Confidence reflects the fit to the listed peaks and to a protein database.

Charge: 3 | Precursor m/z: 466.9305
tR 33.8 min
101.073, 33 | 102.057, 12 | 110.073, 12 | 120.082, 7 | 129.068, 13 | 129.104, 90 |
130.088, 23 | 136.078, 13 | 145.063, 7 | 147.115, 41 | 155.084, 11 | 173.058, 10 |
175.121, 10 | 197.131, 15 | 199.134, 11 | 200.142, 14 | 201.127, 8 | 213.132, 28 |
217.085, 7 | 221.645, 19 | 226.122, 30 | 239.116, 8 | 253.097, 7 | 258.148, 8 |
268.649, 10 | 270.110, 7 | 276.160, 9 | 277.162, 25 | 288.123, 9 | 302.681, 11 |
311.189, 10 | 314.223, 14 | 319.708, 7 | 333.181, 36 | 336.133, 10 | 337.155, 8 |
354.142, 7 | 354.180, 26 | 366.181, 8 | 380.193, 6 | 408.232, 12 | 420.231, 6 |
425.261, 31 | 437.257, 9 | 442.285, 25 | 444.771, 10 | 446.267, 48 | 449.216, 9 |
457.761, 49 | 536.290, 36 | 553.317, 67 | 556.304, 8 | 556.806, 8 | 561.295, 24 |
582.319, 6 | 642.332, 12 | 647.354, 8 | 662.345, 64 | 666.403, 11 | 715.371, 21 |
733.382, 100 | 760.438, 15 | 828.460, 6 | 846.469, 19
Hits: {"KAPQQIATDLGEK": 0.99}
Modifications: none
Backbone bonds with an ion: 10 of 12
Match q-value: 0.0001
Source protein: Arginine--tRNA ligase (argS, A0AAW8RDA5)
Position in protein: 52-64
Neutral mass: 1397.770 Da
Fragment ions:
101.073, 33 <immonium Q> | 102.057, 12 <immonium E> | 110.073, 12 <?> | 120.082, 7 <?> | 129.068, 13 <?> | 129.104, 90 <y1-18> |
130.088, 23 <y1-17> | 136.078, 13 <?> | 145.063, 7 <?> | 147.115, 41 <y1> | 155.084, 11 <?> | 173.058, 10 <?> |
175.121, 10 <?> | 197.131, 15 <?> | 199.134, 11 <?> | 200.142, 14 <b2> | 201.127, 8 <?> | 213.132, 28 <b4^2+> |
217.085, 7 <internal TD> | 221.645, 19 <?> | 226.122, 30 <internal PQ> | 239.116, 8 <?> | 253.097, 7 <?> | 258.148, 8 <y2-18> |
268.649, 10 <b5-17^2+> | 270.110, 7 <internal ATD-18> | 276.160, 9 <y2> | 277.162, 25 <b5^2+> | 288.123, 9 <internal ATD> | 302.681, 11 <?> |
311.189, 10 <?> | 314.223, 14 <?> | 319.708, 7 <?> | 333.181, 36 <y3> | 336.133, 10 <?> | 337.155, 8 <?> |
354.142, 7 <?> | 354.180, 26 <internal PQQ> | 366.181, 8 <?> | 380.193, 6 <?> | 408.232, 12 <b4-17> | 420.231, 6 <?> |
425.261, 31 <b4> | 437.257, 9 <?> | 442.285, 25 <?> | 444.771, 10 <?> | 446.267, 48 <y4> | 449.216, 9 <?> |
457.761, 49 <?> | 536.290, 36 <b5-17> | 553.317, 67 <b5> | 556.304, 8 <?> | 556.806, 8 <?> | 561.295, 24 <y5> |
582.319, 6 <?> | 642.332, 12 <?> | 647.354, 8 <?> | 662.345, 64 <y6> | 666.403, 11 <b6> | 715.371, 21 <y7-18> |
733.382, 100 <y7> | 760.438, 15 <?> | 828.460, 6 <y8-18> | 846.469, 19 <y8>

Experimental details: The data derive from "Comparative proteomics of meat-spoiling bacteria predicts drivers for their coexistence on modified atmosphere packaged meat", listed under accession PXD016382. Sample conditions: material: bacterial cells; medium: meat simulation medium; time: exponential growth phase. The proteins were cleaved with trypsin. These are HCD spectra acquired on Q Exactive HF-X.